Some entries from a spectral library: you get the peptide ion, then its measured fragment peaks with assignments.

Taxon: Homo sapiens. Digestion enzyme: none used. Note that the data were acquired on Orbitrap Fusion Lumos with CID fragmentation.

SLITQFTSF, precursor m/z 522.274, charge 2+
151.073 101
151.085 60
178.249 109
178.259 999
253.119 43 y2
281.052 81
282.051 74
283.047 128
299.062 69
300.063 98
301.059 112
314.208 45 b3
354.167 54 y3
430.231 51
450.285 45
450.619 42
491.745 41
499.255 43
501.236 297 y4
504.229 41
504.266 45
505.314 174
506.107 400
532.213 50
534.676 70
536.132 41
536.465 54
538.208 66
540.680 51
543.315 264 b5
545.258 41
547.222 48
578.493 41
614.284 43
690.384 80 b6
708.323 40
730.346 106 y6
791.433 45 b7
821.408 51
877.475 60
Reliability: high

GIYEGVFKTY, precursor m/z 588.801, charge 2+
178.252 803
178.263 629
182.082 128 y1
283.129 622 y2
381.177 147
411.225 134 y3
463.222 75 b4
494.743 81 y8-H2O(2+)
498.266 85 b9(2+)
503.749 126 y8(2+)
505.771 93
540.282 91 y4-H2O
558.294 203 y4
563.628 100
567.486 78
570.308 91
570.369 107
570.799 91
619.310 246 b6
647.892 120
648.059 228
648.225 265
648.391 181
662.066 244
662.232 174
662.403 95
664.733 245
664.900 526
665.066 759
665.234 692
714.385 164 y6
766.380 369 b7
776.436 88
777.435 185
794.440 133
795.446 280
894.475 999 b8
992.532 91
995.523 700 b9
1006.491 86 y8
Reliability: high

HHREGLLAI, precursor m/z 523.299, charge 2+
151.069 40
151.078 70
178.249 31
178.259 408
258.099 84
275.126 141 b2
283.049 37
301.059 36
338.183 30
351.693 31
353.704 48
365.691 77 b6(2+)
389.223 169
408.237 167
413.226 53 b7-H2O(2+)
422.234 456 b7(2+)
431.226 35 b3
443.755 151
448.747 111 b8-H2O(2+)
454.771 509 y8(2+)
457.753 999 b8(2+)
463.938 107
466.758 142
481.950 232
500.297 45
505.782 257
507.105 65
555.504 30
589.351 32
601.562 49
601.760 42
601.963 39
706.399 73
707.395 82
730.377 86 b6
771.475 341 y7
777.440 53
843.459 68 b7
908.535 232 y8
914.498 34 b8
Reliability: high